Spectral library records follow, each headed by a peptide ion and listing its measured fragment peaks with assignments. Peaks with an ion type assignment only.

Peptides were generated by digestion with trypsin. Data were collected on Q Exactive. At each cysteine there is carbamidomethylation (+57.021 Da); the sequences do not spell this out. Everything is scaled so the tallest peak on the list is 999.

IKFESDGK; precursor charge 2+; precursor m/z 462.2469
101.108	17	immonium K
102.056	28	immonium E
120.081	85	immonium F
129.103	999	y1-H2O
130.087	57	y1-NH3
147.113	72	y1
186.124	43	y2-H2O
187.108	16	y2-NH3
204.135	257	y2
242.187	19	b2
249.124	63	internal FE-CO
277.118	57	internal FE
319.162	57	y3
388.183	36	y4-H2O
397.191	21	y7-NH3^2
405.705	29	y7^2
406.195	165	y4
517.226	47	y5-H2O
535.236	61	y5
664.296	46	y6-H2O
682.309	315	y6
810.400	80	y7
Match confidence: 99%

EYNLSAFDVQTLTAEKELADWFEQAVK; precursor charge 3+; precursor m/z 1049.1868
101.072	58	immonium Q
102.056	57	a1
120.081	280	immonium F
129.102	206	y1-H2O
130.086	68	y1-NH3
136.076	465	immonium Y
147.112	40	y1
159.077	88	internal SA
159.091	111	immonium W
173.093	33	internal TA
200.139	187	internal NL-CO
215.102	33	internal DV
215.138	35	internal TL
228.134	230	internal NL
246.181	57	y2
263.101	53	internal FD
265.119	743	a2
275.102	475	b2-H2O
278.114	241	internal YN
293.114	251	b2
317.219	90	y3
329.180	39	internal VQT
334.140	181	internal AFD
343.162	37	internal DVQ
389.145	999	b3-H2O
407.157	301	b3
421.173	212	internal SAFD
428.250	39	y4-NH3
445.274	50	y4
492.243	64	a4
502.229	114	b4-H2O
520.239	139	b4
574.316	112	y5
907.460	270	y7
1022.481	55	y8
1093.515	53	y9
1094.547	71	y19-H2O^2
1206.605	111	y10
1335.663	63	y11
1663.829	142	y14
Match confidence: 99%

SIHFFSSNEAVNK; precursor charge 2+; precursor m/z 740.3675
102.055	72	immonium E
110.072	999	immonium H
120.082	129	immonium F
129.103	356	y1-H2O
130.087	70	y1-NH3
147.113	140	y1
173.129	118	a2
244.094	32	internal NE
244.130	146	y2-NH3
251.152	22	internal IH
257.141	228	internal HF-CO
261.157	399	y2
285.136	241	internal HF
315.130	38	internal NEA
320.172	431	b3-H2O
338.183	670	b3
360.225	82	y3
402.163	19	internal SNEA
431.263	96	y4
432.202	33	internal HFF
457.259	57	a4
485.252	132	b4
632.319	24	b5
761.383	33	y7
788.371	23	b7-H2O
848.411	36	y8
995.484	173	y9
1021.476	37	a9
1049.471	32	b9
1120.500	32	b10
1279.602	59	y11
Match confidence: 99%

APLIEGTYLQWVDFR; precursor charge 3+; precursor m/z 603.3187
101.071	143	immonium Q
120.081	156	immonium F
136.076	431	immonium Y
141.102	41	a2
158.092	61	y1-NH3
159.092	368	immonium W
169.097	88	b2
175.119	225	y1
183.148	77	internal PL-CO
211.144	124	internal PL
242.150	25	internal LQ
282.181	146	b3
305.159	94	y2-NH3
322.188	999	y2
324.229	74	internal PLI
420.186	26	y3-NH3
435.223	26	internal GTYL
437.216	125	y3
453.269	38	internal PLIE
536.281	144	y4
664.364	70	b7-H2O
722.366	352	y5
827.426	51	b8-H2O
833.392	172	y6-NH3
850.418	196	y6
Match confidence: 99%